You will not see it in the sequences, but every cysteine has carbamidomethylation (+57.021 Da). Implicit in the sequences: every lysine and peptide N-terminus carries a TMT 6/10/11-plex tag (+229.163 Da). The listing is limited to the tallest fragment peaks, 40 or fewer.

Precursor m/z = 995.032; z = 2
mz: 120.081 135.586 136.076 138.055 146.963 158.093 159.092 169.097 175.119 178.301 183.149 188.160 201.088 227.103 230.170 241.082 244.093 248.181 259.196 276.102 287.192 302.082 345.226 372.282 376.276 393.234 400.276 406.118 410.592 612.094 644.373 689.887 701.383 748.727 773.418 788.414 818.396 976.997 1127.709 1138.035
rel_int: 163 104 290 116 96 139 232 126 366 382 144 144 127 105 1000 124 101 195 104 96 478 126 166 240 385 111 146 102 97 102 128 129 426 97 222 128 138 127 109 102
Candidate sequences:
- GLWDSLSIDEAVEAVR (confidence 0.99)
Monoisotopic mass: 1988.0418 Da | Intensity explained: 49% | Backbone bonds with an ion: 8 of 15 | Species: Mus musculus | Observed mass: 1988.049 Da | Order taken from the database: W3-D4, L6-D9, A11-E13, A14-V15
Fragment ions: 158.093 (y1-17); 159.092 (imm W); 175.119 (y1); 230.170 (cleaved tag); 259.196 (a1); 287.192 (b1); 345.226 (y3); 372.282 (a2); 400.276 (b2); 644.373 (y6); 701.383 (b4); 773.418 (y7); 788.414 (b5)

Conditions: This sample is of Mus musculus origin. Conditions of this sample: material: spinal cord, Triton X-100 insoluble fraction; extract: 0.5% Triton X-100 insoluble fraction. The protease here was trypsin. Recorded on Orbitrap Fusion Lumos.